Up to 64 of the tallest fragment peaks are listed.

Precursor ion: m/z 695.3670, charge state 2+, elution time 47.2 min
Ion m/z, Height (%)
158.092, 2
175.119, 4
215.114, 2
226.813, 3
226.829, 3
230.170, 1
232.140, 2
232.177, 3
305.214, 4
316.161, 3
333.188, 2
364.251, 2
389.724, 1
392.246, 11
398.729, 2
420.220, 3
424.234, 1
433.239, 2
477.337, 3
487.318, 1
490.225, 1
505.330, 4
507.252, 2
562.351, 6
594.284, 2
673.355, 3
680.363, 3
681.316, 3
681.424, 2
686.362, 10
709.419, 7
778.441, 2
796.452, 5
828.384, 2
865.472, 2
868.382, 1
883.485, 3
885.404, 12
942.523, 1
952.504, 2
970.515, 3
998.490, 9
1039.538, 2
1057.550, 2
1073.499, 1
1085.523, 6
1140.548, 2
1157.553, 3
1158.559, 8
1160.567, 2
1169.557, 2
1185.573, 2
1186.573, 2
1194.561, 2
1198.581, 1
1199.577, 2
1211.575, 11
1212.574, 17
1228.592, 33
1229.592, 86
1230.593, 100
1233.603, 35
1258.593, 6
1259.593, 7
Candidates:
  (+304.21)-SIGFSSSSTGR 99%
Modifications: a TMTpro tag on the N-terminus
Cleavages seen: 10 of 10
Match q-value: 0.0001
Measured neutral mass: 1388.719 Da
Order taken from the database: none
Matched peaks: {"158.092": "y1-NH3", "175.119": "y1", "215.114": "y2-NH3", "232.140": "y2", "305.214": "whole tag", "316.161": "y3-NH3", "333.188": "y3", "364.251": "a1", "392.246": "b1", "420.220": "y4", "477.337": "a2", "487.318": "b2-H2O", "490.225": "y5-NH3", "505.330": "b2", "507.252": "y5", "562.351": "b3", "594.284": "y6", "681.316": "y7", "681.424": "a4", "686.362": "parent-H2O(2+)", "709.419": "b4", "778.441": "b5-H2O", "796.452": "b5", "828.384": "y8", "865.472": "b6-H2O", "868.382": "y9-NH3", "883.485": "b6", "885.404": "y9", "942.523": "a7", "952.504": "b7-H2O", "970.515": "b7", "998.490": "y10", "1039.538": "b8-H2O", "1057.550": "b8"}

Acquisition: The proteins underwent trypsin digestion. For these measurements the instrument was Orbitrap Fusion Lumos.